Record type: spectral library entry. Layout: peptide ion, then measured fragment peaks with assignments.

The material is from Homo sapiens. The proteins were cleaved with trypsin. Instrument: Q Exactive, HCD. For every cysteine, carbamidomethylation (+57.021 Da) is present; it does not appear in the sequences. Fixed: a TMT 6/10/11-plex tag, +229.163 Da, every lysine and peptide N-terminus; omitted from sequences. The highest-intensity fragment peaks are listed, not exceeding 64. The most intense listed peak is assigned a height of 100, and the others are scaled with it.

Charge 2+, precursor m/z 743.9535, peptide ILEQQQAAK
{230.170, 100} cleaved tag,
{343.254, 49} b_1,
{376.275, 37} y_1,
{585.380, 34} b_3,
{315.259, 32} a_1,
{518.349, 25} y_3,
{1332.776, 24},
{456.337, 23} b_2,
{624.274, 20},
{447.313, 19} y_2,
{713.442, 19} b_4,
{1144.644, 18} y_8,
{1031.568, 16} y_7,
{841.496, 16} b_5,
{646.408, 16} y_4,
{623.771, 15},
{969.555, 15} b_6,
{1040.593, 15} b_7,
{1329.770, 15},
{248.181, 12},
{902.521, 12} y_6,
{1328.765, 11},
{735.440, 6} precursor-17(2+),
{138.055, 6},
{774.469, 6} y_5,
{1257.731, 6},
{757.439, 6} y_5-17,
{173.150, 6},
{885.502, 5} y_6-17,
{473.327, 4},
{866.362, 4},
{1055.958, 4},
{813.496, 4},
{557.388, 4} a_3,
{737.319, 4},
{428.343, 4} a_2,
{1111.635, 4} b_8,
{368.157, 3},
{724.413, 3},
{865.869, 3},
{801.338, 3},
{169.133, 3},
{575.828, 3},
{227.853, 3},
{557.308, 3},
{240.098, 3},
{470.892, 3},
{188.159, 3},
{326.781, 3},
{474.796, 3},
{300.118, 3},
{204.088, 3},
{243.134, 3} internal LE,
{370.666, 2},
{314.703, 2},
{337.999, 2},
{256.459, 2},
{208.668, 2},
{287.387, 2},
{257.123, 2} internal QQ,
{197.345, 2},
{120.081, 2}
Chance of being right: 0.99

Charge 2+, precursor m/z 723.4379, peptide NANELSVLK
{230.170, 100} cleaved tag,
{376.276, 59} y_1,
{248.181, 46},
{344.213, 39} b_1,
{1288.747, 35},
{858.452, 32} b_6,
{658.331, 32} b_4,
{489.359, 31} y_2,
{675.460, 30} y_4,
{771.420, 23} b_5,
{714.926, 20} precursor-17(2+),
{957.522, 18} b_7,
{630.341, 17} a_4,
{1287.758, 17},
{120.081, 16},
{1070.608, 16} b_8,
{415.250, 15} b_2,
{588.427, 13} y_3,
{788.541, 13} y_5,
{939.513, 12} b_7-18,
{529.292, 12} b_3,
{1216.710, 10},
{929.526, 10} a_7,
{743.424, 10} a_5,
{316.218, 9} a_1,
{840.443, 9} b_6-18,
{1031.630, 9} y_7,
{176.160, 8},
{1270.737, 8},
{387.255, 8} a_2,
{188.159, 8},
{1271.720, 8},
{1102.661, 7} y_8,
{374.224, 7},
{432.277, 4},
{173.149, 4},
{501.298, 4} a_3,
{175.119, 3},
{175.156, 3},
{917.587, 3} y_6,
{186.153, 3},
{841.431, 3} b_6-17,
{659.378, 3},
{365.239, 3},
{1362.676, 3},
{641.312, 3} b_4-17,
{375.273, 3},
{229.168, 3},
{1016.558, 2},
{487.304, 2},
{138.055, 2},
{1257.812, 2},
{899.584, 2} y_6-18,
{1124.432, 2},
{412.245, 2},
{345.197, 2},
{201.124, 2} internal LS,
{483.183, 2},
{273.211, 2},
{301.208, 2},
{247.197, 2},
{186.087, 2} internal AN,
{473.328, 2},
{544.334, 2}
Chance of being right: 0.99

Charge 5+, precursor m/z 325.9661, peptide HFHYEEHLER
{170.121, 100},
{136.076, 90} imm(Y),
{304.162, 68} y_2,
{417.246, 63} y_3,
{367.229, 55} b_1,
{208.459, 54},
{175.119, 51} y_1,
{230.170, 48} cleaved tag,
{312.184, 47},
{514.298, 38} b_2,
{277.655, 31} y_4(2+),
{257.139, 23} internal FH-28,
{120.081, 22} imm(F),
{554.304, 15} y_4,
{339.235, 15} a_1,
{376.277, 14},
{221.104, 13},
{486.302, 13} a_2,
{285.134, 12} internal FH,
{249.098, 12} internal EH-18,
{265.118, 12} internal YE-28,
{378.141, 11},
{397.693, 10} y_6-18(2+),
{184.118, 10} b_1(2+),
{296.147, 10},
{286.151, 10} y_2-18,
{683.346, 10} y_5,
{651.357, 9} b_3,
{248.180, 9},
{293.113, 9} internal YE,
{812.390, 9} y_6,
{333.172, 8} y_5-18(2+),
{158.092, 8} y_1-17,
{212.118, 7},
{371.843, 7},
{247.197, 7},
{197.603, 6},
{147.044, 6},
{173.149, 4},
{263.192, 4},
{350.145, 4},
{334.642, 4},
{308.721, 4},
{267.109, 4} internal EH,
{371.507, 4} y_8(3+),
{408.787, 4},
{472.235, 4} b_5(2+),
{382.209, 3},
{268.108, 3},
{243.134, 3} internal LE,
{154.061, 3},
{287.135, 3} y_2-17,
{393.716, 3},
{488.229, 3} y_7(2+),
{186.153, 3},
{251.150, 3} internal HL,
{623.363, 3} a_3,
{227.103, 3},
{303.179, 3},
{458.235, 3},
{491.226, 3},
{166.061, 3},
{407.715, 3} b_4(2+),
{273.135, 2}
Chance of being right: 0.99

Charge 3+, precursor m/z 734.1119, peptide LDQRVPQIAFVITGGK
{591.367, 100} y_4,
{230.170, 94} cleaved tag,
{699.410, 86} b_10(2+),
{625.875, 82} b_9(2+),
{458.282, 69} b_2,
{490.319, 68} y_3,
{704.452, 63} y_5,
{248.181, 52},
{542.351, 48},
{748.943, 43} b_11(2+),
{824.484, 40} b_5-17,
{120.081, 35} imm(F),
{533.815, 35} b_7(2+),
{872.029, 34} y_14(2+),
{576.359, 29},
{376.276, 29} y_1,
{685.412, 29},
{343.255, 28} b_1,
{590.359, 28} b_8(2+),
{136.076, 27},
{226.119, 24} internal PQ,
{371.724, 23} b_4(2+),
{803.520, 22} y_6,
{175.119, 22},
{655.435, 22},
{414.292, 22},
{433.297, 22} y_2,
{1021.618, 21} y_8,
{519.818, 20},
{784.479, 19},
{725.416, 17} b_4-17,
{950.590, 17} y_7,
{241.082, 17},
{1022.102, 16},
{259.093, 15},
{1042.562, 14},
{913.522, 14},
{611.877, 14},
{315.260, 12} a_1,
{805.484, 12} b_12(2+),
{759.393, 12},
{215.139, 11} internal IT,
{244.166, 10},
{1369.821, 10} a_10,
{227.102, 10},
{1049.598, 9} b_7-17,
{1468.884, 9},
{935.456, 9},
{888.434, 9},
{1397.816, 9} b_10,
{1250.736, 8} b_9,
{243.134, 8},
{586.342, 7} b_3,
{410.240, 7} internal PQIA,
{339.202, 7} internal PQI,
{386.298, 7},
{1066.621, 7} b_7,
{742.443, 7} b_4,
{581.843, 7} b_8-17(2+),
{912.546, 7},
{219.113, 6} internal AF,
{1011.616, 6},
{625.375, 6},
{1587.935, 6}
Chance of being right: 0.99

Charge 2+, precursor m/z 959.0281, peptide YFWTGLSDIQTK
{230.170, 100} cleaved tag,
{393.234, 42} b_1,
{540.302, 35} b_2,
{376.276, 29} y_1,
{718.467, 23} y_4,
{1199.593, 22} b_8,
{477.324, 21} y_2,
{365.239, 20} a_1,
{726.382, 19} b_3,
{605.384, 18} y_3,
{920.527, 13} y_6,
{512.308, 13} a_2,
{1090.631, 13} y_8,
{884.452, 12} b_5,
{1191.679, 12} y_9,
{827.431, 11} b_4,
{698.387, 11} a_3,
{545.313, 9},
{1377.758, 8} y_10,
{997.535, 8} b_6,
{1759.917, 7},
{1524.828, 7} y_11,
{833.495, 7} y_5,
{188.160, 6},
{588.355, 6} y_3-17,
{173.150, 6},
{1058.589, 6},
{731.414, 6},
{999.639, 6},
{248.181, 6},
{315.259, 5},
{447.313, 5},
{1312.679, 5} b_9,
{548.362, 5},
{969.546, 5} a_6,
{176.160, 5},
{186.153, 5},
{632.346, 5},
{799.436, 5} a_4,
{343.254, 5},
{844.500, 4},
{229.167, 4},
{175.156, 4},
{1758.923, 4},
{1033.613, 4} y_7,
{159.092, 4} imm(W),
{676.420, 4},
{789.501, 3},
{1440.734, 3} b_10,
{937.019, 3},
{120.081, 3} imm(F),
{1084.565, 3} b_7,
{950.023, 3} precursor-18(2+),
{138.055, 3},
{822.988, 3},
{211.145, 3},
{1742.928, 3},
{1687.900, 2},
{430.286, 2},
{703.423, 2},
{474.218, 1},
{175.119, 1},
{136.076, 1} imm(Y),
{1173.679, 1} y_9-18
Chance of being right: 0.99

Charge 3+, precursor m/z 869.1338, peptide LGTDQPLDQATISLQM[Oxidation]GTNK
{744.410, 100} b_5,
{616.351, 43} b_4,
{648.388, 35} y_4,
{230.170, 33} cleaved tag,
{1069.574, 31} b_8,
{326.171, 24} internal PLD,
{954.547, 22} b_7,
{731.425, 19} y_5-64,
{376.276, 18} y_1,
{490.319, 16} y_2,
{1059.600, 15} y_8-64,
{859.485, 14} y_6-64,
{634.838, 13},
{631.324, 13},
{842.459, 12},
{421.236, 11},
{1351.706, 9} b_11-18,
{795.423, 9} y_5,
{454.230, 9} internal DQPL,
{1197.635, 9} b_9,
{244.093, 9} internal DQ,
{248.181, 9},
{591.367, 8} y_3,
{716.416, 7} a_5,
{1123.600, 7} y_8,
{958.506, 7},
{283.140, 7},
{1268.674, 7} b_10,
{702.394, 7},
{923.482, 7} y_6,
{972.571, 6} y_7-64,
{343.255, 6} b_1,
{841.467, 6} b_6,
{183.149, 6} internal PL-28,
{926.554, 6} a_7,
{608.305, 6},
{743.402, 5},
{120.081, 5},
{633.378, 5},
{473.328, 5} a_3,
{501.324, 5} b_3,
{372.708, 5},
{211.145, 5} internal PL,
{173.129, 4} internal IS-28,
{201.124, 4} internal IS,
{477.777, 4},
{539.331, 4},
{1172.688, 4} y_9-64,
{630.377, 4} y_4-18,
{1369.722, 3} b_11,
{535.289, 3},
{381.141, 3},
{512.339, 3},
{284.160, 3},
{489.251, 3},
{398.167, 3},
{315.260, 3} a_1,
{1042.579, 3},
{560.287, 3},
{1041.589, 3},
{906.460, 3} y_6-17,
{187.145, 3},
{313.244, 3},
{453.240, 3} y_6-18(2+)
Chance of being right: 0.99